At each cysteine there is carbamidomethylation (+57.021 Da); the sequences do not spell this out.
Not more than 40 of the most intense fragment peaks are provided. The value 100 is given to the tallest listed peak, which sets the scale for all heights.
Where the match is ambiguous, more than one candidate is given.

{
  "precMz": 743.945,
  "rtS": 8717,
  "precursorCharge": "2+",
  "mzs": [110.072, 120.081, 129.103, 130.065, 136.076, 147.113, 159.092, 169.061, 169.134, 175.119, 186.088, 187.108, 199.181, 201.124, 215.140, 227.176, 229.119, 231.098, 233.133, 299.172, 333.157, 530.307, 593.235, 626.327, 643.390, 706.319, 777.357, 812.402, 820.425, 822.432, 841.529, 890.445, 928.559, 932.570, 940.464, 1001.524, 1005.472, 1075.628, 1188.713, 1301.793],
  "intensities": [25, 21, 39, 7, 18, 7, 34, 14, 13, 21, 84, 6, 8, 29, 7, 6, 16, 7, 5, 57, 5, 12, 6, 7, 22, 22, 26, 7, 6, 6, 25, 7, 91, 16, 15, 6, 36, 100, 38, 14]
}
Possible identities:
* GQLLFSVVINQLR	almost certain
Chemical formula: C68H115N19O18
Matched intensity: 58%
Organism: Homo sapiens
Observed mass: 1485.875 Da
Order taken from the database: G1-Q2, N10-L12
Fragment assignments: 1075.628 -> y9, 928.559 -> y8, 186.088 -> b2, 299.172 -> b3, 1188.713 -> y10, 841.529 -> y7, 643.390 -> y5, 120.081 -> Imm-F, 175.119 -> y1, 169.061 -> b2-NH3, 1301.793 -> y11, 530.307 -> y4, 199.181 -> int LL-CO, 227.176 -> int LL, 187.108 -> int SV

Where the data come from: The sample material stems from Homo sapiens. Recorded for this sample: material: stimulated saliva; extract: LysC and trypsin digest; method: nano-LC C18 reversed phase, Q Exactive HF, top12 DDA HCD. Fragmentation mode: HCD.